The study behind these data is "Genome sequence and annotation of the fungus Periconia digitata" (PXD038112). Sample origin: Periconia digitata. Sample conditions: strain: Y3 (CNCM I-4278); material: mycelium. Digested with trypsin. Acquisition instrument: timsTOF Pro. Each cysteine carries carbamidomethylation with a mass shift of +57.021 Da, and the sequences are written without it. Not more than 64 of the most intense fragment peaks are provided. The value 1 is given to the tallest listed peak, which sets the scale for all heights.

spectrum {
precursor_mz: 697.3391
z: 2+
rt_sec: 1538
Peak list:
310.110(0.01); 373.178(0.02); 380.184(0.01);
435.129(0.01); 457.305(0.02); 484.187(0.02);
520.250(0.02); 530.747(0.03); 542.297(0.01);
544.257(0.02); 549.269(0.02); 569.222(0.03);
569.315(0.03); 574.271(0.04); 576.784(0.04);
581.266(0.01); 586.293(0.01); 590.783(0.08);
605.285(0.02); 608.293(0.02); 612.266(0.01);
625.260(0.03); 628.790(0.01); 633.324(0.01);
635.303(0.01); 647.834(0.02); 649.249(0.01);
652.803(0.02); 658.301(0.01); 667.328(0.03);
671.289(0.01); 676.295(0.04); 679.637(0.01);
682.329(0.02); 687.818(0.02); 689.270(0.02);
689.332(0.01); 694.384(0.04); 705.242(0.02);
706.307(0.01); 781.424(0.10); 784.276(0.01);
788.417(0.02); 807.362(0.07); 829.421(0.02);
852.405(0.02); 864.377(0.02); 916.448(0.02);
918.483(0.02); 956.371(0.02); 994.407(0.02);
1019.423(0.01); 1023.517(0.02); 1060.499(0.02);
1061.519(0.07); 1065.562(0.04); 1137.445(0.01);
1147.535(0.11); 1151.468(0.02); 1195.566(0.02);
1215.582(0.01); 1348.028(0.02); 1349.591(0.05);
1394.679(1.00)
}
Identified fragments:
b6-H2O	569.315
y11^2	574.271
y7	807.362
y10	1060.499
y11	1147.535
Suggested sequence: FVSGPVGMTDEVR (0.40) or none of these (0.60)
Neutral mass: 1392.664 Da